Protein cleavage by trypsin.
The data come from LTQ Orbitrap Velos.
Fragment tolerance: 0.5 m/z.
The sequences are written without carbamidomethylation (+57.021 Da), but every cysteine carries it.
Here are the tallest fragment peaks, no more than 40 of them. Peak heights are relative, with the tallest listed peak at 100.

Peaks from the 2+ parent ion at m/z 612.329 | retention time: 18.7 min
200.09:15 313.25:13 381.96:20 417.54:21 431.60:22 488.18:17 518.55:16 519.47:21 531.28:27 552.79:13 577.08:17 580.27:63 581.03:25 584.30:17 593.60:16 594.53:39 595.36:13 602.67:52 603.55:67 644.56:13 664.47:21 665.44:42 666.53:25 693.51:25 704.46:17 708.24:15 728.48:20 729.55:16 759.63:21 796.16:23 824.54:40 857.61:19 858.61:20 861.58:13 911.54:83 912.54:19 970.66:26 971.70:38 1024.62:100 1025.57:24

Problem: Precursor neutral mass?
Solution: 1222.643 Da = 2 × (m/z − 1.00728).

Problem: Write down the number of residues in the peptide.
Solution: It contains 11 residues.

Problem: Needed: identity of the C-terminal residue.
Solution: Lysine (K)

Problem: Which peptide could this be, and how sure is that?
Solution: {"AKLSMINTMSK": 0.99}

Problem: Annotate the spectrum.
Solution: y9 at 1024.62, y8 at 911.54, prec-H2O²⁺ at 603.55, y5 at 580.27, y7 at 824.54, b5 at 531.28, y6 at 693.51, y9 M+1 at 1025.57, y8 M+1 at 912.54, y10²⁺ at 577.08, b2 at 200.09, b6 at 644.56, b3 at 313.25

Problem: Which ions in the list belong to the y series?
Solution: y5, y6, y7, y8, y9 and y10.